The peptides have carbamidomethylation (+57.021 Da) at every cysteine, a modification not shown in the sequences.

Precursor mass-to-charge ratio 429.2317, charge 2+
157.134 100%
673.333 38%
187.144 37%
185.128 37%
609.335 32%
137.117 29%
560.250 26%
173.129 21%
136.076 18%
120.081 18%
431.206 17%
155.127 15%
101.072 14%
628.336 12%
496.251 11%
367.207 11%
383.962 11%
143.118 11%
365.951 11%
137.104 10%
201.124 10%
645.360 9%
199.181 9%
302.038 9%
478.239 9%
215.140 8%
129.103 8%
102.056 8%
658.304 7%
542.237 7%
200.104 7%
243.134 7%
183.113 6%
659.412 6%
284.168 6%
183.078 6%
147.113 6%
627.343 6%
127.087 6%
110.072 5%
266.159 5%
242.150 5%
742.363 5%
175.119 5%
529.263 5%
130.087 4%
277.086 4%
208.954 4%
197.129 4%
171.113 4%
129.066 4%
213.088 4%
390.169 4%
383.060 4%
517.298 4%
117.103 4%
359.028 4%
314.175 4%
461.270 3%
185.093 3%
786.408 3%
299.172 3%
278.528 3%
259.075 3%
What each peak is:
102.056  Imm-E
137.117  y1-H2O+
155.127  y1+
157.134  a2+
185.128  b2+
266.159  y2-H2O+
284.168  y2+
367.207  y3-CH4SO+
390.169  int(IEM(+15.99))
431.206  y3+
496.251  y4-CH4SO+
542.237  y4-H2O+
560.250  y4+
609.335  y5-CH4SO+
673.333  y5+
786.408  y6+
Putative peptide: ALIEM(+15.99)EK(+8.01) (99%)
Monoisotopic mass: 856.4456 Da
Mass error: +3.8 ppm
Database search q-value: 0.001
Stretches of unproven order: none

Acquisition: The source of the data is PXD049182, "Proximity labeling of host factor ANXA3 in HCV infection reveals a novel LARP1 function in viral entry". The enzyme used for digestion was trypsin. Data were collected with HCD fragmentation on Q Exactive.